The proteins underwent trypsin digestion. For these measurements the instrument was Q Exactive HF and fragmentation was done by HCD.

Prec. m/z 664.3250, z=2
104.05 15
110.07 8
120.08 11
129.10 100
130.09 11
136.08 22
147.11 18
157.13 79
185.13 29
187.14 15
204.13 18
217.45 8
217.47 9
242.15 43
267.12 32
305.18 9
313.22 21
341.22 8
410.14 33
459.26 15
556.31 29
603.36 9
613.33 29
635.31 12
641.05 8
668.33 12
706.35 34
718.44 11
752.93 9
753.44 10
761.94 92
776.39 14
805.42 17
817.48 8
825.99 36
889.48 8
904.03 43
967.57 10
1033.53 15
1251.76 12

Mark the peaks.
y1 +K	147.11
y6	635.31
y7 +A	706.35
y8 +V	805.42
y10 +DL	1033.53
b3 +MYD	410.14
y1-H2O	129.10
y1-NH3	130.09
a2	267.12
imm M	104.05
imm Y	136.08

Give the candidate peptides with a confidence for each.
MYDLVAGSQCLK
Reliability: almost certain
Probably mixed in: AIGVKPPRGILLYGPPGTGK/3 at m/z 664.40, with b2 185.13, y2 204.13, b3 242.15, y3 305.18, b4 341.22, y5 459.26, y6 556.31, y7 613.33, y8 776.39, y9 889.48